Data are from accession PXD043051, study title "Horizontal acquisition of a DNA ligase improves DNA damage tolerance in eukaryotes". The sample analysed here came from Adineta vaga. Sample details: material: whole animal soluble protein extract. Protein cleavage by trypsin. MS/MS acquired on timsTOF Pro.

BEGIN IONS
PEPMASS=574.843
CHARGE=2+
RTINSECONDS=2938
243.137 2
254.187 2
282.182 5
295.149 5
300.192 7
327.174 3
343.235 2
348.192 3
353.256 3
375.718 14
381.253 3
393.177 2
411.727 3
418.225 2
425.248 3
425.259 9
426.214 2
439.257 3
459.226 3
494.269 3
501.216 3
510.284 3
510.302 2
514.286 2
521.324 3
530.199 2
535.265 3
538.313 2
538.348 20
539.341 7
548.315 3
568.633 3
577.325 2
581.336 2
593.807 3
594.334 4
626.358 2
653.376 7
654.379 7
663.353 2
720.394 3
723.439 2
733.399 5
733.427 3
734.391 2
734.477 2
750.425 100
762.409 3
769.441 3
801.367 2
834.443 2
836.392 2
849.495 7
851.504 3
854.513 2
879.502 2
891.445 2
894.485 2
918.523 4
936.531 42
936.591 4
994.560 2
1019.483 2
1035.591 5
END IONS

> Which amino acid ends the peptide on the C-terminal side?
The residue is arginine (R).

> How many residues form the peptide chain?
It contains 10 residues.

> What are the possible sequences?
LVSVPDIIHR, near certain

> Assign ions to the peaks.
y6 750.425
y8 936.531
y4 538.348
y6 2+ 375.718
y3 425.259
y7 849.495
b3 300.192
y5 653.376
y9 1035.591
y2-NH3 295.149
y6-NH3 733.399
b3-H2O 282.182
y8-H2O 918.523
y4-NH3 521.324
internal PDII 439.257
y7 2+ 425.248
b4-H2O 381.253

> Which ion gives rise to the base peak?
The peak at m/z 750.425 is the ion y6, which here means the last 6 residues (PDIIHR), charge 1+.

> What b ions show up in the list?
b3.

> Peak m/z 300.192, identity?
Assignment for m/z 300.192: b3, i.e. the first 3 residues (LVS), charge 1+.

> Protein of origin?
serine--tRNA ligase (XAT740_LOCUS13928, A0A814HRT4, Adineta ricciae), residues 216 to 225 (not unique: other genes encoding it, 7).